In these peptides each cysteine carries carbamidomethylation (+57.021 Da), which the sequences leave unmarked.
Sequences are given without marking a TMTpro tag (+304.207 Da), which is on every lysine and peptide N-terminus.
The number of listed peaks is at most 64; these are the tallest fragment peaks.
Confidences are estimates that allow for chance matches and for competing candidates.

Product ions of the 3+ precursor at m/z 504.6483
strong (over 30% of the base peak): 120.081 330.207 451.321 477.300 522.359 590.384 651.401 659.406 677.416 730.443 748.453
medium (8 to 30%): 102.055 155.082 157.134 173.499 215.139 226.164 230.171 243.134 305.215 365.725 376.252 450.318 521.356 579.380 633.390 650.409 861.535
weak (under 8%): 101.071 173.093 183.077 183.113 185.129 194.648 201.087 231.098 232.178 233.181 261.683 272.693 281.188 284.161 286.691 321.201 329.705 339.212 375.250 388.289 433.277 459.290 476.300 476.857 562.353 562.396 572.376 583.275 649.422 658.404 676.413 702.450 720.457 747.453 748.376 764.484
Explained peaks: 451.321: y1 | 748.453: b5 | 522.359: y2 | 659.406: b4-18 | 677.416: b4 | 477.300: b2 | 651.401: y3 | 730.443: b5-18 | 590.384: b3 | 376.252: b1 | 633.390: y3-18 | 305.215: tag ion | 243.134: int LE | 861.535: b6 | 226.164: y1^2 | 157.134: int AL-28 | 102.055: imm E | 215.139: int TI | 764.484: y4 | 459.290: b2-18 | 720.457: a5 | 747.453: y4-17 | 572.376: b3-18 | 649.422: a4 | 183.077: int EA-18 | 201.087: int EA | 261.683: y2^2 | 173.093: int EA-28 | 185.129: int AL
Top candidate: ATISALEAK [confident, 99%]
Mods: only the fixed ones
Formula: C55[13C]14H120N12[15N]4O20
Theoretical neutral mass: 1510.9216 Da
Bonds covered: 8 of 8
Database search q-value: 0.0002
Measured neutral mass: 1510.923 Da
Order not shown by the fragments: none

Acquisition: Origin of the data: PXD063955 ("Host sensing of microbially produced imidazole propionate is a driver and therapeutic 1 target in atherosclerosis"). Sample origin: Mus musculus. Proteins were subjected to digestion with trypsin. MS/MS on Orbitrap Fusion, fragmentation by HCD.